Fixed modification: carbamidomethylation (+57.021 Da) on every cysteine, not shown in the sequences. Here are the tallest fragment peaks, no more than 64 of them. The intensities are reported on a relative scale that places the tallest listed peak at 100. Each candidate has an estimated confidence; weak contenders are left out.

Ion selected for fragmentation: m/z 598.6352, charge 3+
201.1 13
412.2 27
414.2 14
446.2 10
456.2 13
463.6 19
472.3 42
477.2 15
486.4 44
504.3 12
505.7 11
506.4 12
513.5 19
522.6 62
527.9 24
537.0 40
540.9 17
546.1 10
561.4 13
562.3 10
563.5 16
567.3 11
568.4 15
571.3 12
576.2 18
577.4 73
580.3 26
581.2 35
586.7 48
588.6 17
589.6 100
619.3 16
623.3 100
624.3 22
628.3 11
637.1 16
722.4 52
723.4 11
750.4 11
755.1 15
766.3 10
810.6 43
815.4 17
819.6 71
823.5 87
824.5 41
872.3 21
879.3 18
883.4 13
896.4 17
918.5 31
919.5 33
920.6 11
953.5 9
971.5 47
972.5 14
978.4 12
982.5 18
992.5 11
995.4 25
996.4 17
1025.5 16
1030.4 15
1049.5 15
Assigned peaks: y5 623.3; y6 +V 722.4; y7 +T 823.5; y13(2+) 755.1; y14(2+) +E 819.6; b5 571.3; b7 +ED 815.4; b8 +G 872.3; b9 +V 971.5; b9(2+) 486.4; b10(2+) +T 537.0; b11(2+) +V 586.7; b12(2+) +T 637.1; y4-H2O 504.3; b9-H2O 953.5; b9-H2O(2+) 477.2; b10-H2O(2+) 527.9; b11-H2O(2+) 577.4; y5 iso1 624.3; y6 iso1 723.4; b9 iso1 972.5
Assignment: GVEEREDGVTVTFEVK
Confidence: 99%
Modified residues: none
Chemical formula: C77H124N20O29
Monoisotopic mass: 1792.8843 Da
Error: -0.3 ppm
Share of listed intensity explained: 45%
Taxon: Thermaerobacillus caldiproteolyticus
Order taken from the database: G1-V2, E4-R5, E6-D7, F13-K16

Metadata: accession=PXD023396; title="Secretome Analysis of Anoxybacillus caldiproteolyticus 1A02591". Sample species: Thermaerobacillus caldiproteolyticus. Conditions of this sample: strain: 1A02591; material: culture supernatant (secretome); medium: casein medium (0.3% casein, 0.2% yeast extract, artificial seawater, pH 7.5); time: 12 h growth at 55°C; extract: TCA/acetone precipitated proteins, trypsin digest; genome: JAEILW000000000. The digest was prepared with trypsin. Precursors were fragmented using CID; instrument: LTQ Orbitrap Elite. Expect fragment mass errors of up to 0.5 m/z.